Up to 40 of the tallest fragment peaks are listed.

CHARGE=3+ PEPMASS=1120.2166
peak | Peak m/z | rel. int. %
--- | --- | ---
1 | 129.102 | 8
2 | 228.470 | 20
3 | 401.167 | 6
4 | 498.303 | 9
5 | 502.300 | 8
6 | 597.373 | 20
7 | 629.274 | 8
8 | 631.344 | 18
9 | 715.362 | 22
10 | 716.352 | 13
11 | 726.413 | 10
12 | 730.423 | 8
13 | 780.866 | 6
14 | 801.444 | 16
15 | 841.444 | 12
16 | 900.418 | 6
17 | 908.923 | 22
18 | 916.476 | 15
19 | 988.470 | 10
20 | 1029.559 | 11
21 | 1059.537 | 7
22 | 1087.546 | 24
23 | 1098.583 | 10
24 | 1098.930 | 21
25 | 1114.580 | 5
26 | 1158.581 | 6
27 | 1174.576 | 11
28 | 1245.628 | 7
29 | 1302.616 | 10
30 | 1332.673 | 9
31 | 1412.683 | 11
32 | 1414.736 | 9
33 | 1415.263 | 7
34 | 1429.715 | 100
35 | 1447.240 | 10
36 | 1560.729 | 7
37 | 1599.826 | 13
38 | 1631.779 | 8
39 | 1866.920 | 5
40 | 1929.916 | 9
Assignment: REVLVEDM[Oxidation]VSQEEAQGLPSSELDAVENQLK
Estimated confidence: confident, 99%
PTMs: oxidation on M8
Monoisotopic mass: 3357.6246 Da
Intensity explained: 78%
Species: Homo sapiens
Order not fixed by the main ion series: R1-L4, Q11-E12, S20-E21, A24-V25, N27-K30
Fragment annotation:
129.102 y1-H2O
401.167 internal-PSSE
498.303 b4
502.300 y4
597.373 b5
629.274 internal-PSSELD
631.344 y5
715.362 y13²⁺
716.352 b12²⁺
726.413 b6
780.866 b13²⁺
801.444 y7
841.444 b7
900.418 b16-NH3²⁺
908.923 b16²⁺
916.476 y8
988.470 b8
1029.559 y9
1087.546 b9
1174.576 b10
1245.628 y11
1332.673 y12
1412.683 y13-NH3
1429.715 y13
1560.729 b13
1599.826 y15
1631.779 b14
1929.916 b17

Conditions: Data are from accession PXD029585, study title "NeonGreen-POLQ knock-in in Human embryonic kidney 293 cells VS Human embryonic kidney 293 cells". The sample was sourced from Homo sapiens. Conditions of this sample: strain: HEK-293T; material: nuclear extract; extract: mNeonGreen-Trap immunoprecipitation. For digestion, trypsin was used. Tandem mass spectra were obtained on Orbitrap Exploris 480 by means of HCD fragmentation.